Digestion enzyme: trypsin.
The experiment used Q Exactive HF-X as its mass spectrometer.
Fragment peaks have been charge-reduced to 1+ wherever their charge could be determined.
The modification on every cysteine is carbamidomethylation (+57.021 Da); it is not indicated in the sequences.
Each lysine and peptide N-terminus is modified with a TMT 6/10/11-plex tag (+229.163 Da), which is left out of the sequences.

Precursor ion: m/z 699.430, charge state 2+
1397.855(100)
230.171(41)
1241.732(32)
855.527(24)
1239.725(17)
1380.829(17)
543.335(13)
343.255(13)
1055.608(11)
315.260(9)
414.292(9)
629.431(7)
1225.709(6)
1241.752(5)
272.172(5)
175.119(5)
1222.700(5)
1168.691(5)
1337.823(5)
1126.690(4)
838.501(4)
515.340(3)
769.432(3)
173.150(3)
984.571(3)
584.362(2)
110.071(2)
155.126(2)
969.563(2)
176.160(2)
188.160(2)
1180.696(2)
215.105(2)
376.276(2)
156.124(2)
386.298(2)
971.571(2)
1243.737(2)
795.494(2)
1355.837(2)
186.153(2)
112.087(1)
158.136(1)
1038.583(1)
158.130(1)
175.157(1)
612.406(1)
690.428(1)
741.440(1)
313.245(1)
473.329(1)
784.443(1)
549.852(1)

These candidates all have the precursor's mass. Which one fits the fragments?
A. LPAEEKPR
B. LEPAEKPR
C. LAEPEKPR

The peptide is LAEPEKPR (C). Looking at matched b and y ions, we get 7 for A, 7 for B and 11 for C.

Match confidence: 99%
Matched peaks:
112.09 Imm-R-NH3
175.12 y1
230.17 tag ion
272.17 y2
315.26 a1
343.26 b1
386.30 a2
414.29 b2
515.34 a3
543.34 b3
584.36 int PEK
612.41 y3-NH3
629.43 y3
690.43 precursor-H2O++
741.44 a5
769.43 b5
838.50 y5-NH3
855.53 y5
984.57 y6
1038.58 y7-NH3
1055.61 y7
1126.69 b6
1397.86 precursor